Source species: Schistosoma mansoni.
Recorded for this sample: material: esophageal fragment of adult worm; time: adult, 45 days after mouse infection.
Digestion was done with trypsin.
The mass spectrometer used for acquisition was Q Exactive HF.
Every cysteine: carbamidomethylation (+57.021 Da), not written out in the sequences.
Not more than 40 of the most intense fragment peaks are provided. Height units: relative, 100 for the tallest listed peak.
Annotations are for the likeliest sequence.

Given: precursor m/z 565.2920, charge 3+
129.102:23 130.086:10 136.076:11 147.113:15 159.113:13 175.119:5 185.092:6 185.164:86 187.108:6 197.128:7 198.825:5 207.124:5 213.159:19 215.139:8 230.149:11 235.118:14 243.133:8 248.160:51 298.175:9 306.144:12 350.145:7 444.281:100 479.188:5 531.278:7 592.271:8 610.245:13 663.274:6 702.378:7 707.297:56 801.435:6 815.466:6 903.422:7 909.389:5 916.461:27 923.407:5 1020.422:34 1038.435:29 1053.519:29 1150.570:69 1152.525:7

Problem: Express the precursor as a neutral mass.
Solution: M = (m/z − 1.00728) × 3 = 1692.854 Da.

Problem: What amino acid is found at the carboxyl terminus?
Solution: Lysine (K)

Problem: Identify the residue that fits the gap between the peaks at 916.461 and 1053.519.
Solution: A difference of 137.058 is observed; it matches histidine (H), residue mass 137.059.

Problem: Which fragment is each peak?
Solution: 129.102 -> y1-H2O; 130.086 -> y1-NH3; 147.113 -> y1; 185.164 -> a2; 197.128 -> int PV; 207.124 -> int PH-CO; 213.159 -> b2; 215.139 -> int LE-CO; 230.149 -> y2-H2O; 235.118 -> int PH; 243.133 -> int LE; 248.160 -> y2; 298.175 -> int PVT; 350.145 -> int PHD; 444.281 -> y4; 479.188 -> int PHDE; 592.271 -> int PHDEL; 707.297 -> int PHDELD; 801.435 -> y7; 916.461 -> y8; 1053.519 -> y9; 1150.570 -> y10

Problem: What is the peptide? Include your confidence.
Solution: VLETTPHDELDPVTK
Probability correct: 99%